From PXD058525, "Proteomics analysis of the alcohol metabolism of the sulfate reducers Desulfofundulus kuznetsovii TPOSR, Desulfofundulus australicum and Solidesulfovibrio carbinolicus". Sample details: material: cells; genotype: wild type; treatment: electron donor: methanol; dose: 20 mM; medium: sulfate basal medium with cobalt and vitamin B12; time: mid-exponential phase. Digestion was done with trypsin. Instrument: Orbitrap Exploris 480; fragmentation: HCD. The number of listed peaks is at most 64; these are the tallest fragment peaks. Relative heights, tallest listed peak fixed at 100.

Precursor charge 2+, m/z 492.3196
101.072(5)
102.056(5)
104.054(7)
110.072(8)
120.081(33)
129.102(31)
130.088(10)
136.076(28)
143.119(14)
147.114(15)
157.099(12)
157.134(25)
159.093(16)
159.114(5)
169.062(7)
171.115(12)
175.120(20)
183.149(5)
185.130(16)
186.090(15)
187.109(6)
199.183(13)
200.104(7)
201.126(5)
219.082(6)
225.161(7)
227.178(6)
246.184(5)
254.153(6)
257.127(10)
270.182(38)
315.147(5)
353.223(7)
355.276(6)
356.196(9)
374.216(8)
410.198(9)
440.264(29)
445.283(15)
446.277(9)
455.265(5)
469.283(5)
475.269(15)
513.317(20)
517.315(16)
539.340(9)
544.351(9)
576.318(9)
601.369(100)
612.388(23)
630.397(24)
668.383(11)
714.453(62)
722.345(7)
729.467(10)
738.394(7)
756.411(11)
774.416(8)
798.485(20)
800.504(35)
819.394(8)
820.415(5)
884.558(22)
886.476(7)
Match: VGIIGVAQVK
Conf.: 0.99
Share of listed intensity explained: 34%; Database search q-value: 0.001; Protein match: Multifunctional 2',3'-cyclic-nucleotide 2'-phosphodiesterase/5'-nucleotidase/3'-nucleotidase (C3Y92_01290, A0A4P6HHW5); Protein positions: 172-181; Neutral mass: 982.625 Da
Marked peaks: 601.369 -> y6, 714.453 -> y7, 270.182 -> b3, 129.102 -> a2, 884.558 -> y9, 147.114 -> y1, 445.283 -> y4, 157.099 -> b2, 130.088 -> y1-NH3, 544.351 -> y5, 246.184 -> y2, 101.072 -> Q immonium
Apparently also in the isolation window: GQAVLAALSR (2+), giving 175.120 -> y1, 186.090 -> b2, 257.127 -> b3, 356.196 -> b4, 446.277 -> y4, 469.283 -> b5, 517.315 -> y5, 630.397 -> y6, 729.467 -> y7, 800.504 -> y8